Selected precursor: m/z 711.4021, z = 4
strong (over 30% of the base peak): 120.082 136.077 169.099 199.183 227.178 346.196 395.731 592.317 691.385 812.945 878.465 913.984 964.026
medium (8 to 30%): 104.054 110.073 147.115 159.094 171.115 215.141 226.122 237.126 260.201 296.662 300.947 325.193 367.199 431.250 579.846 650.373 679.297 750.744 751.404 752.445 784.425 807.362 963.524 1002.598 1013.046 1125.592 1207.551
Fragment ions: 104.054 immonium M | 110.073 immonium H | 120.082 immonium F | 147.115 y1+ | 169.099 PA internal | 171.115 VA internal | 199.183 a2+ | 226.122 PQ internal | 227.178 b2+ | 260.201 y2+ | 325.193 PQV internal | 579.846 y11++ | 592.317 PAPTPQ internal | 750.744 y21+++ | 752.445 y7+ | 784.425 y14++ | 812.945 y15++ | 878.465 y16++ | 913.984 y17++ | 963.524 y18++ | 964.026 y18++ isotope | 1002.598 y9+ | 1013.046 y19++
Putative peptide: ILPAPTPQVVAMGFFDGVHLGHQAVIK (confidence 0.99)
Theoretical neutral mass: 2841.5364 Da | Mass error: +15.1 ppm | Share of listed intensity explained: 64% | Cleavages seen: 13 of 26 | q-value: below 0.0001 | Protein: Riboflavin biosynthesis protein (ribF, A0AB35FX49) | Position in protein: 15-41 | Species: Leuconostoc gelidum | Order not shown by the fragments: P3-T6, P7-Q8, F14-D16, G17-V18, H19-L20, G21-V25

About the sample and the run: Experimental condition: material: bacterial cells; medium: meat simulation medium; time: exponential growth phase. Protease used: trypsin. For these measurements the instrument was Q Exactive HF-X and fragmentation was done by HCD.